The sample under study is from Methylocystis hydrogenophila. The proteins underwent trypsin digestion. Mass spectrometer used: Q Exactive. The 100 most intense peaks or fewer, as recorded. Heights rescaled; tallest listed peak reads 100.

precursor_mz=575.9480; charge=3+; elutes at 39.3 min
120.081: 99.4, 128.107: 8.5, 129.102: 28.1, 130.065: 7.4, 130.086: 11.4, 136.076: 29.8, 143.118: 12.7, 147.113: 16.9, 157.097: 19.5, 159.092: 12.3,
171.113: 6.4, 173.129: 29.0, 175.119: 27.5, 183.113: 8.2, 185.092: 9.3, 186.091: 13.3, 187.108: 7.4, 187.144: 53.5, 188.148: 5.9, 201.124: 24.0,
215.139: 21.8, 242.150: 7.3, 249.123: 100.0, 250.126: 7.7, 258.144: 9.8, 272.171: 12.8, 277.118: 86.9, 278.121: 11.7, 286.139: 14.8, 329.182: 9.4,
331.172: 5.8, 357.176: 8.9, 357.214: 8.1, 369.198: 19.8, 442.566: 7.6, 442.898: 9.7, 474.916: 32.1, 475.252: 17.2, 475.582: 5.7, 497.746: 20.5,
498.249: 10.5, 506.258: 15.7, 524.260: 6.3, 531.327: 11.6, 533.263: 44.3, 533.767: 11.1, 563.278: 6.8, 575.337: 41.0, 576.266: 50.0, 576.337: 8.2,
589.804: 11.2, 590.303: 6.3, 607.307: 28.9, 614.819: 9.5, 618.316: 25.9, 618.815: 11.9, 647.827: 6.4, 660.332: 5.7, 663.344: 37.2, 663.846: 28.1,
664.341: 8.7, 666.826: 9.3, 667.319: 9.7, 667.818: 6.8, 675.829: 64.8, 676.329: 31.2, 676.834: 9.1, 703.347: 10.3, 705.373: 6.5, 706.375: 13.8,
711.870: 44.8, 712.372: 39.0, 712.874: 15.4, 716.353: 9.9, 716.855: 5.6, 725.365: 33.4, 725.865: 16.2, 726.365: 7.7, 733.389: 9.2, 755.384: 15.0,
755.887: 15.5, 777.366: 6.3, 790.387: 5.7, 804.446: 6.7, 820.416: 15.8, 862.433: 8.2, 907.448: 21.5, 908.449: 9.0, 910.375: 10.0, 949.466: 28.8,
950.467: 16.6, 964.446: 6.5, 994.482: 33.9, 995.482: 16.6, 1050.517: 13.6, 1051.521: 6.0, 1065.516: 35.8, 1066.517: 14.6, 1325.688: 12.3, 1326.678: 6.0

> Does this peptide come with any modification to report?
No, there is none to report.

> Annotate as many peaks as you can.
y(1) 175.12, y(3) 369.20, y(4) 506.26, y(5) 607.31, y(6) 706.38, y(7) 820.42, y(8) 907.45, y(9) 994.48, y(9)²⁺ 497.75, y(10) 1065.52, y(10)²⁺ 533.26, y(11)²⁺ 589.80, y(12)²⁺ 618.32, y(13)²⁺ 675.83, y(14)²⁺ 725.37, b(2) 277.12, y(10)-H2O²⁺ 524.26, y(13)-H2O²⁺ 666.83, y(13)-NH3²⁺ 667.32, y(14)-H2O²⁺ 716.35, a(2) 249.12, int(GI-CO) 143.12, int(GI) 171.11, int(VT-CO) 173.13, int(VT-H2O) 183.11, int(VT) 201.12, int(GIA) 242.15, int(DGI) 286.14, int(GIAS) 329.18, int(DGIA) 357.18, Imm-F 120.08, a(2) iso1 250.13, b(2) iso1 278.12, y(9)²⁺ iso1 498.25, y(10)²⁺ iso1 533.77, y(11)²⁺ iso1 590.30, y(12)²⁺ iso1 618.82, y(13)-NH3²⁺ iso1 667.82, y(13)²⁺ iso1 676.33, y(13)²⁺ iso2 676.83, y(14)-H2O²⁺ iso1 716.86, y(14)²⁺ iso1 725.87, y(14)²⁺ iso2 726.37, y(8) iso1 908.45, y(9) iso1 995.48, y(10) iso1 1066.52

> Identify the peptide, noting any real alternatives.
FEVDGIASSNVTHGHR [0.99]

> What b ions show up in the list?
b2.